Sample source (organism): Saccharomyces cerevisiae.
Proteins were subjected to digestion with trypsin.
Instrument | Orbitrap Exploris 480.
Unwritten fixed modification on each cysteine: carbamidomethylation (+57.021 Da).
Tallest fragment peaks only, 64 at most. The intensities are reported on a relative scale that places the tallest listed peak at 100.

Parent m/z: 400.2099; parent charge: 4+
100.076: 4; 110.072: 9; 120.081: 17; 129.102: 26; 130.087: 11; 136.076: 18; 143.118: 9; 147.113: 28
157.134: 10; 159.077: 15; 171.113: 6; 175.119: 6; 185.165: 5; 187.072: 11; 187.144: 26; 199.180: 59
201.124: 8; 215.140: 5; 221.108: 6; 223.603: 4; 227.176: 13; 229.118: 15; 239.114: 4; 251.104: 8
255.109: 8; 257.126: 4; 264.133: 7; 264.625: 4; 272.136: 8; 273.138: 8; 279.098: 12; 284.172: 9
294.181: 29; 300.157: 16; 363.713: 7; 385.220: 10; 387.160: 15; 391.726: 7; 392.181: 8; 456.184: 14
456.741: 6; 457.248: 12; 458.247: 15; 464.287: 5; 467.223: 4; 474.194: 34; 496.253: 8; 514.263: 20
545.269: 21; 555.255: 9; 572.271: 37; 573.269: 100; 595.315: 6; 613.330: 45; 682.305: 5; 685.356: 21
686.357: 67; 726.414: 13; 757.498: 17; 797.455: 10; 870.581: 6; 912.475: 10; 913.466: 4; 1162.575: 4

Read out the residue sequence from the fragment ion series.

The precursor sits at m/z 400.2099 with charge 4+, so the neutral mass is 1596.810 Da.

y ions, from the C-terminus, starting at water plus a proton (19.018):
y1 147.113: +128.095 = K
y2 284.172: +137.059 = H
y3 385.220: +101.048 = T
y4 514.263: +129.043 = E
y5 613.330: +99.067 = V
y6 726.414: +113.084 = L/I
y7 797.455: +71.041 = A
y8 912.475: +115.020 = D
Gap between the last y ion and the whole peptide (MH+): 685.34 = a gap (residues unknown)

Reading from the N-terminal end, the b series starts at a proton (1.007):
b2 272.136: +271.129 = tentatively D + R, order unknown
b3 387.160: +115.024 = possibly D
b4 474.194: +87.034 = S
b5 573.269: +99.075 = V
b6 686.357: +113.088 = L/I

What the steps support is <271.129><115.024>SVLDALVETHK; they leave the rest open. L = Leu or Ile.

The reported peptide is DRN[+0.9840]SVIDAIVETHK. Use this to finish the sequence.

The gap of 271.129 is DR, calculated 271.128.
The gap of 115.024 is N[+0.9840], calculated 115.027.
Calculated mass 1596.811 Da; observed 1596.810 Da.

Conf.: very strong, 99%
Annotation: 147.113 = y1, 284.172 = y2, 385.220 = y3, 514.263 = y4, 613.330 = y5, 726.414 = y6, 363.713 = y6^2+, 797.455 = y7, 912.475 = y8, 456.741 = y8^2+, 272.136 = b2, 387.160 = b3, 474.194 = b4, 573.269 = b5, 686.357 = b6, 129.102 = y1-H2O, 130.087 = y1-NH3, 496.253 = y4-H2O, 595.315 = y5-H2O, 255.109 = b2-NH3, 456.184 = b4-H2O, 555.255 = b5-H2O, 392.181 = b7-H2O^2+, 545.269 = a5, 159.077 = int DA-CO, 187.072 = int DA, 201.124 = int ID-CO, 229.118 = int ID, 239.114 = int TH, 300.157 = int IDA, 467.223 = int VETH, 110.072 = H immonium